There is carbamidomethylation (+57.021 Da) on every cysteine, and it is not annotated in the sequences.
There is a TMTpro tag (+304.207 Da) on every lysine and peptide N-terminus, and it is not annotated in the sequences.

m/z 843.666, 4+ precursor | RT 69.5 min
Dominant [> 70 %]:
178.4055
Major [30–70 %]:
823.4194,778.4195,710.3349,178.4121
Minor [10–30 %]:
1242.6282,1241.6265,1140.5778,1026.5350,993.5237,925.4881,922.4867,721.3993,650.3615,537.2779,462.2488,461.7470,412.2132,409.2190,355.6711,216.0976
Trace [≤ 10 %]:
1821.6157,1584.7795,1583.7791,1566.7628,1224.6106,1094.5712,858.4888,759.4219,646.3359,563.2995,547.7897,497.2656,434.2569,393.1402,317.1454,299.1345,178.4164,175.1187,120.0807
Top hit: EEM[Oxidation]IVATSQTSQYGGDLTNTFGAIQYAR
P(correct): 99%
Calculated monoisotopic mass: 3370.6312 Da
Bonds covered: 18 of 27
Taxon: Homo sapiens
Observed mass: 3370.635 Da
Order not fixed by the main ion series: S8-Y13, G14-L17, Y26-A27
Peak assignments: y7 = 778.4195 | b3 = 710.3349 | b4 = 823.4194 | y8 = 925.4881 | b5 = 922.4867 | b6 = 993.5237 | y10 = 1140.5778 | y4 = 537.2779 | internal SQ = 216.0976 | y11 M+1 = 1242.6282 | y5 = 650.3615 | y9 = 1026.5350 | y3 = 409.2190 | y11 = 1241.6265 | y6 = 721.3993 | b7 = 1094.5712 | b2 = 563.2995 | y15 M+1 = 1584.7795 | internal TSQ = 317.1454 | b1 = 434.2569 | y1 = 175.1187 | b3-CH4SO = 646.3359 | y15 = 1583.7791 | b5-CH4SO = 858.4888 | imm F = 120.0807 | internal YGGD = 393.1402 | y15-NH3 = 1566.7628 | y11-NH3 = 1224.6106 | internal TSQ-H2O = 299.1345 | b4-CH4SO = 759.4219

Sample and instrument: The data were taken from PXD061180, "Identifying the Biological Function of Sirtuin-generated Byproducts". Derived from Homo sapiens. Sample conditions: strain: HCT116; material: cell lysate; extract: soluble fraction after 48-58 °C heat gradient; multiplexed treatments: water control, O-acetyl-ADP-ribose, ADP-ribose, nicotinamide, NAD, AMP (1 mM each). Digestion enzyme: trypsin. Acquisition: HCD on Orbitrap Fusion Lumos.